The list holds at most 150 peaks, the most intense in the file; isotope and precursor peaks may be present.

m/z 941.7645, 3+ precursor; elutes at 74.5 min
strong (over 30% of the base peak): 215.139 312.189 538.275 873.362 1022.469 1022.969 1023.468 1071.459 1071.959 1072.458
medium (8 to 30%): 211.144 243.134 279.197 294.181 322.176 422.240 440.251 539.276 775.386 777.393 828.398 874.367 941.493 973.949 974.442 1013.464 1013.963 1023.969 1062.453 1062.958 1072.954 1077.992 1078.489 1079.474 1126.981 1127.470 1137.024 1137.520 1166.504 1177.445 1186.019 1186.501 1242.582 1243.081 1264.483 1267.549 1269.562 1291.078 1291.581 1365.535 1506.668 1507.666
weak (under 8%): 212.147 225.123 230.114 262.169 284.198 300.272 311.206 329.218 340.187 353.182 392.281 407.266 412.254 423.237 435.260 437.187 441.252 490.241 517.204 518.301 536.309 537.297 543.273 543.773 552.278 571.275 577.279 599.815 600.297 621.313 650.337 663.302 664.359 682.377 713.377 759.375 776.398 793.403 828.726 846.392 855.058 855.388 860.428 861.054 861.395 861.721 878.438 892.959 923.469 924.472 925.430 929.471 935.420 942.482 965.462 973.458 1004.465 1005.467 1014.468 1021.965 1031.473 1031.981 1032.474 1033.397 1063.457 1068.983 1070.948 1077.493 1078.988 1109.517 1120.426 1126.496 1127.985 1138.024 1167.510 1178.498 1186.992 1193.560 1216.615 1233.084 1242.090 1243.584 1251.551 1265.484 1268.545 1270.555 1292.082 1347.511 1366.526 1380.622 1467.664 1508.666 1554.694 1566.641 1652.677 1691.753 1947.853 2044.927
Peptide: ELPLTQPPSAHSSITSGSC[Carbamidomethyl]PGT[Phospho]PEMR[Label:13C(6)]
Reliability: very strong, 99%
Molecular formula: C108[13C]6H186N33O44PS2
Theoretical neutral mass: 2822.2712 Da
Error: +0.2 ppm
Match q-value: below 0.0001
Protein: Protein TANC2 (TANC2, Q9HCD6)
Observed mass: 2822.272 Da
Stretches of unproven order: E1-L2, T5-Q6, P7-H11, S12-I14, P20-T22, P23-R26
Annotation: 538.275 is y4, 873.362 is y7, 437.187 is y7²⁺, 1033.397 is y8, 517.204 is y8²⁺, 1120.426 is y9, 1177.445 is y10, 1264.483 is y11, 1365.535 is y12, 1652.677 is y15, 1071.459 is y20²⁺, 1186.019 is y22²⁺, 1291.078 is y24²⁺, 861.054 is y24³⁺, 243.134 is b2, 340.187 is b3, 682.377 is b6, 621.313 is y5-H3PO4, 775.386 is y7-H3PO4, 935.420 is y8-H3PO4, 1079.474 is y10-H3PO4, 1166.504 is y11-H3PO4, 1267.549 is y12-H3PO4, 1347.511 is y12-H2O, 1380.622 is y13-H3PO4, 1467.664 is y14-H3PO4, 1554.694 is y15-H3PO4, 1691.753 is y16-H3PO4, 846.392 is y16-H3PO4²⁺, 925.430 is y18-H3PO4²⁺, 973.949 is y19-H3PO4²⁺, 1062.453 is y20-H2O²⁺, 1126.496 is y21-H2O²⁺, 1126.981 is y21-NH3²⁺, 1137.024 is y22-H3PO4²⁺, 1193.560 is y23-H3PO4²⁺, 1242.090 is y24-H3PO4²⁺, 225.123 is b2-H2O, 322.176 is b3-H2O, 435.260 is b4-H2O, 536.309 is b5-H2O, 664.359 is b6-H2O, 215.139 is a2, 312.189 is a3, 211.144 is internal-LP, 230.114 is internal-TQ, 353.182 is internal-PPSA, 440.251 is internal-PLTQ, 490.241 is internal-PPSAH, 212.147 is internal-LP 13C, 441.252 is internal-PLTQ 13C, 539.276 is y4 13C, 861.395 is y24³⁺ 13C, 874.367 is y7 13C, 974.442 is y19-H3PO4²⁺ 13C, 1062.958 is y20-H2O²⁺ 13C, 1063.457 is y20-H2O²⁺ 13C2, 1071.959 is y20²⁺ 13C, 1072.458 is y20²⁺ 13C2, 1072.954 is y20²⁺ 13C3, 1137.520 is y22-H3PO4²⁺ 13C, 1138.024 is y22-H3PO4²⁺ 13C2, 1167.510 is y11-H3PO4 13C, 1242.582 is y24-H3PO4²⁺ 13C, 1243.081 is y24-H3PO4²⁺ 13C2, 1243.584 is y24-H3PO4²⁺ 13C3, 1265.484 is y11 13C, 1268.545 is y12-H3PO4 13C, 1291.581 is y24²⁺ 13C, 1292.082 is y24²⁺ 13C2

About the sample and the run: The sample was taken from Homo sapiens. Recorded for this sample: strain: Jurkat (CD22BBz CAR clone) co-incubated with NALM6; material: cells; time: 15 min co-incubation; extract: phosphopeptides (TiO2 and Fe-NTA enrichment); fraction: high pH fraction 5. Protein cleavage by trypsin. How were the spectra acquired? On Q Exactive HF-X, using HCD.